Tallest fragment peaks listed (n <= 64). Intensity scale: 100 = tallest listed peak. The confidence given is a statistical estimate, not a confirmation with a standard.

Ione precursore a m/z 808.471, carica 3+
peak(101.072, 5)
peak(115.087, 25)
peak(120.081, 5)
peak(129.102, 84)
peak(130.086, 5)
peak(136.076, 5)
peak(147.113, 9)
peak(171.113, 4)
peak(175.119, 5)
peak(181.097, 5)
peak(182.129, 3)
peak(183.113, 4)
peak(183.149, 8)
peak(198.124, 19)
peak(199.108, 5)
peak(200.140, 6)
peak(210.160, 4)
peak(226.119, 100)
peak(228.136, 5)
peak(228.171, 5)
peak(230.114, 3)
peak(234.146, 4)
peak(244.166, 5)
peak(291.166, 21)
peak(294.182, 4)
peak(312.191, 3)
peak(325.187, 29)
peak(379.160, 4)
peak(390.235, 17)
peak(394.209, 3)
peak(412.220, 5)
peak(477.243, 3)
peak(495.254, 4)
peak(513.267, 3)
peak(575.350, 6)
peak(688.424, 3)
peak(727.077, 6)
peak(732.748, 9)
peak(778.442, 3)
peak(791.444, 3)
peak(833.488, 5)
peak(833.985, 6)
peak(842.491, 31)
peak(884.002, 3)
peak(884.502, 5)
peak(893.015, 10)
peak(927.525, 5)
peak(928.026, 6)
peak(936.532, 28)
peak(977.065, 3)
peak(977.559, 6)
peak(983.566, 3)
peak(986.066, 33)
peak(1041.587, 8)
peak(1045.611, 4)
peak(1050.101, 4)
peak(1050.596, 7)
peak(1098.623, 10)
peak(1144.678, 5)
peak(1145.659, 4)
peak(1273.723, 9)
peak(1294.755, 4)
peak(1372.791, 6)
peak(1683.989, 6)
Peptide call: KVPQVSTPTLVEVSRNLGKVGSK
Probability correct: 0.99
PTMs: none; Chemical formula: C106H187N31O33; Theoretical neutral mass: 2422.3908 Da; Explained intensity: 84%; Bonds covered: 15 of 22; Observed mass: 2422.391 Da
Peaks accounted for:
PQ internal: 226.119
y1-H2O: 129.102
y19 2+: 986.066
y16 2+: 842.491
VPQ internal: 325.187
y18 2+: 936.532
y3: 291.166
PQ-CO internal: 198.124
y4: 390.235
y21 2+: 1098.623
y17 2+: 893.015
y1: 147.113
y12: 1273.723
y21 3+: 732.748
y20-NH3 2+: 1041.587
y20 2+ M+1: 1050.596
y18-NH3 2+: 928.026
y16-NH3 2+: 833.985
QV-CO internal: 200.140
y16: 1683.989
y13: 1372.791
y6: 575.350
y19-NH3 2+: 977.559
TP-H2O internal: 181.097
y11: 1144.678
y1-NH3: 130.086
immonium Q: 101.072
TP internal: 199.108
y18-H2O 2+: 927.525
y17-NH3 2+: 884.502
QV internal: 228.136
b2: 228.171
y16-H2O 2+: 833.488
PQVS internal: 412.220
y10: 1045.611
LG internal: 171.113
y20 2+: 1050.101
y2: 234.146
PTL-H2O internal: 294.182
b2-H2O: 210.160
PTL internal: 312.191
y19-H2O 2+: 977.065
y17-H2O 2+: 884.002
PQVST internal: 513.267

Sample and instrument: The sample comes from Homo sapiens. Sample conditions: material: PBMC culture supernatant; treatment: inflammatory stimulation plus dexamethasone; method: Q Exactive LC-MS/MS. Proteins were cut into peptides with trypsin. The fragments were produced by HCD.